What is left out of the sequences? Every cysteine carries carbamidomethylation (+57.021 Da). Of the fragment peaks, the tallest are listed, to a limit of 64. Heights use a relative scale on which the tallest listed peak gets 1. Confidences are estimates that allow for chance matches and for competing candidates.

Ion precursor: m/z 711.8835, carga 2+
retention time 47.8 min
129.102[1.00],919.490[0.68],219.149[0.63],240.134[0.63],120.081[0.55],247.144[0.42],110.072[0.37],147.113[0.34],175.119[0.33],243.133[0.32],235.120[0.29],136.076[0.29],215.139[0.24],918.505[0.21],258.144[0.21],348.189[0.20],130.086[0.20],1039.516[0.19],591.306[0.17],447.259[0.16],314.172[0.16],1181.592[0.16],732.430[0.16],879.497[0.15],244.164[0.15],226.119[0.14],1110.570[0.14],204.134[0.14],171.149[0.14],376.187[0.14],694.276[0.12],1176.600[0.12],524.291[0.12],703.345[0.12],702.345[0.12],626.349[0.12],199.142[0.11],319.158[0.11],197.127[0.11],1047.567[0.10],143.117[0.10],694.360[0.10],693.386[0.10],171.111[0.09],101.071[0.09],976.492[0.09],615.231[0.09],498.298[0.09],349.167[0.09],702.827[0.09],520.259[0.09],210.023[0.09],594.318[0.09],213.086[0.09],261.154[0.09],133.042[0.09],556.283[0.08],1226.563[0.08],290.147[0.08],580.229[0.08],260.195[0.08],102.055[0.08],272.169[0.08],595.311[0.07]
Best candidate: FVEKPQ[Deamidated]VFVSNK
Confidence in the match: fairly confident
Mods: deamidation on Q6
Formula: C67H103N15O19
Monoisotopic mass: 1421.7555 Da
Mass error: -2.1 ppm
Bonds covered: 9 of 11
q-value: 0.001
Taxon: Mus musculus
Stretches of unproven order: F1-V2, P5-Q6
Peak annotations: 102.055 (imm E) | 120.081 (imm F) | 129.102 (y1-H2O) | 130.086 (y1-NH3) | 147.113 (y1) | 219.149 (a2) | 247.144 (b2) | 261.154 (y2) | 348.189 (y3) | 376.187 (b3) | 447.259 (y4) | 524.291 (y9++) | 594.318 (y5) | 693.386 (y6) | 919.490 (y8) | 1047.567 (y9)

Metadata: Sample species: Mus musculus. Digestion: trypsin. Note that fragmentation was by HCD.